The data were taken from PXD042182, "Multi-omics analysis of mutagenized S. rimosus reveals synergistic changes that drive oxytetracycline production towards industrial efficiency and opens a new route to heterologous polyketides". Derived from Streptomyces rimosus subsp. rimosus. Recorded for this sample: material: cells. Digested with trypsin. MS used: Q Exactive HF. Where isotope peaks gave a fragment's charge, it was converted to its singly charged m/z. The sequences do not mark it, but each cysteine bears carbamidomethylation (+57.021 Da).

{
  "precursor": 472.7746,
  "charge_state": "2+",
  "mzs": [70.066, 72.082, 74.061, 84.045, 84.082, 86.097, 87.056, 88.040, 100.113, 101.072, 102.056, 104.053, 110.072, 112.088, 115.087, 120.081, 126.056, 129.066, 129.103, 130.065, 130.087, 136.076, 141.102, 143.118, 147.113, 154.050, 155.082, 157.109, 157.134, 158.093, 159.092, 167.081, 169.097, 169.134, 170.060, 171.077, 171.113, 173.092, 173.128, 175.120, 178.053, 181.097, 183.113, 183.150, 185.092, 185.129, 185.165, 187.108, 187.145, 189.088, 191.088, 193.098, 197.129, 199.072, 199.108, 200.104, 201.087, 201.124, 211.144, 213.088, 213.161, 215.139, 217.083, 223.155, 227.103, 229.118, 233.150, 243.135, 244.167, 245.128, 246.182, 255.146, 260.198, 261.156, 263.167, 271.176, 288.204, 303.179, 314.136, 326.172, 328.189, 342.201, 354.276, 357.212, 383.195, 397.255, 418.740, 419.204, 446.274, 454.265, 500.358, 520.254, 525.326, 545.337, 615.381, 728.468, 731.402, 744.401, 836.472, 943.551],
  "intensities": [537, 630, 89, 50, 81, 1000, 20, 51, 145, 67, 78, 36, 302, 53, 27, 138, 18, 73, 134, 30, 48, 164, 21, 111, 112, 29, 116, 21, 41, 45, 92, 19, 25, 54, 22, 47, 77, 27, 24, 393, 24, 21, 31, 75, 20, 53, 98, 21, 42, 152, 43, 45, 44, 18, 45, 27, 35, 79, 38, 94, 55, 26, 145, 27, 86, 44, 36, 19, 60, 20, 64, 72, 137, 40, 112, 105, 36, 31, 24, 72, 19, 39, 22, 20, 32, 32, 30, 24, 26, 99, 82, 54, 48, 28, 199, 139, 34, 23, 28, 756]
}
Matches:
* SEIDLVLR (confident)
Modifications: none | Formula: C41H73N11O14 | Backbone bonds with an ion: 5 of 7 | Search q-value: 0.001 | Protein match: allantoinase (allB, A0ABY3YXI9) | Residues: 2-9 | Observed mass: 943.535 Da
Peaks accounted for:
m/z 72.082: imm. V
m/z 84.045: imm. E-H2O
m/z 86.097: imm. L/I
m/z 88.040: imm. D
m/z 102.056: imm. E
m/z 112.088: imm. R-NH3
m/z 157.109: y1-H2O
m/z 158.093: y1-NH3
m/z 175.120: y1
m/z 189.088: a2
m/z 199.072: b2-H2O
m/z 217.083: b2
m/z 271.176: y2-NH3
m/z 288.204: y2
m/z 328.189: internal DLV
m/z 342.201: internal IDL
m/z 500.358: y4
m/z 615.381: y5
m/z 728.468: y6